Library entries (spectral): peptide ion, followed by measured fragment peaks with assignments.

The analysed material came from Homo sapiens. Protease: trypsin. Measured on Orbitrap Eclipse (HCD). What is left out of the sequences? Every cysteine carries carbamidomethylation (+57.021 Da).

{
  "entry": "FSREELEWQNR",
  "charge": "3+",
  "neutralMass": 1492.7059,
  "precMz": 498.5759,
  "mz_array": [120.080, 129.102, 130.086, 136.076, 147.112, 155.082, 157.097, 159.092, 162.091, 175.118, 185.092, 207.087, 207.112, 224.102, 226.118, 229.032, 235.107, 242.080, 242.112, 260.197, 322.139, 338.182, 354.181, 372.692, 381.697, 417.217, 450.243, 494.297, 521.283, 578.303, 588.284, 603.296, 616.340, 649.297, 675.355, 701.370, 744.369, 753.424, 762.387, 851.453],
  "intensity_array": [17, 6, 4, 6, 7, 4, 9, 3, 3, 9, 6, 3, 84, 6, 4, 4, 38, 3, 3, 3, 11, 81, 3, 11, 15, 4, 19, 4, 18, 56, 5, 7, 3, 5, 100, 3, 3, 3, 72, 6],
  "annotation": ["immonium F", "", "", "", "", "", "", "immonium W", "", "y1", "", "", "a2", "", "", "", "b2", "", "", "", "", "", "", "b6-H2O++", "b6++", "y3", "", "", "", "", "", "y4", "", "b5", "", "", "b6-H2O", "", "b6", ""]
}
How sure: 0.98

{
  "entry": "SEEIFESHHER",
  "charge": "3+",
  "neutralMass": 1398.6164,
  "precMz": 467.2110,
  "mz_array": [120.081, 129.102, 136.076, 154.049, 175.119, 189.087, 215.139, 217.082, 229.022, 229.048, 292.309, 333.158, 359.207, 387.720, 397.679, 398.218, 413.162, 433.202, 441.225, 457.739, 458.249, 471.214, 583.273, 597.297, 640.353, 665.309, 717.400, 794.350, 795.419, 796.435, 822.291, 941.416],
  "intensity_array": [30, 100, 23, 11, 34, 28, 21, 20, 22, 12, 11, 12, 28, 12, 13, 11, 12, 12, 11, 33, 19, 34, 13, 18, 11, 27, 92, 18, 25, 13, 16, 31],
  "annotation": ["immonium F", "", "", "", "y1", "a2", "", "b2", "", "", "", "y5++", "", "", "y6++", "", "", "", "y3", "", "", "y7++", "y9-H2O++", "", "", "y5", "", "y6", "", "", "", "y7"]
}
How sure: 0.99

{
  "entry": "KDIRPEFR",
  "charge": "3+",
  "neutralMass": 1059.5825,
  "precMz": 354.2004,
  "mz_array": [120.080, 129.102, 136.076, 141.102, 157.134, 158.093, 159.091, 164.649, 169.097, 170.060, 173.128, 175.119, 186.123, 187.106, 201.123, 229.041, 241.645, 253.166, 262.669, 274.188, 275.921, 285.010, 322.185, 346.150, 348.524, 399.211, 409.236, 411.246, 458.237, 466.749, 495.292, 496.275, 522.234, 524.331, 538.343, 548.276, 610.320, 611.310, 696.341, 760.350],
  "intensity_array": [22, 31, 11, 8, 11, 6, 11, 5, 7, 22, 12, 18, 9, 7, 10, 7, 6, 5, 6, 6, 7, 14, 18, 6, 32, 7, 83, 6, 14, 100, 20, 5, 15, 19, 10, 23, 40, 8, 6, 8],
  "annotation": ["immonium F", "", "", "", "", "y1-NH3", "", "", "", "", "", "y1", "", "", "", "", "", "", "", "", "", "", "y2", "", "prec-NH3+++", "", "y6++", "", "y7-NH3++", "y7++", "", "", "", "", "", "y4", "", "", "", ""]
}
How sure: 0.99

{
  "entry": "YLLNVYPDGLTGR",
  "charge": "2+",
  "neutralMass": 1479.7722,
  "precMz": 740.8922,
  "mz_array": [120.081, 129.102, 136.076, 147.113, 159.092, 171.113, 175.118, 187.070, 199.181, 228.134, 229.023, 247.105, 249.160, 265.119, 274.186, 277.156, 300.155, 387.273, 404.197, 503.296, 507.260, 571.396, 591.314, 667.324, 680.844, 684.866, 686.422, 715.374, 763.377, 797.451, 814.477, 876.452, 878.436, 961.545, 962.532, 1013.519, 1018.566, 1091.549, 1181.643, 1204.632],
  "intensity_array": [45, 27, 53, 17, 16, 37, 23, 12, 15, 16, 44, 12, 23, 12, 11, 16, 38, 25, 14, 13, 14, 52, 14, 11, 27, 13, 76, 36, 15, 19, 72, 20, 28, 32, 12, 14, 100, 23, 28, 16],
  "annotation": ["", "", "immonium Y", "", "", "", "y1", "", "", "", "", "", "a2", "", "", "b2", "", "", "", "y5", "", "", "", "", "", "", "", "y7", "", "", "", "", "y8", "", "", "", "", "y10", "", "y11"]
}
How sure: 0.99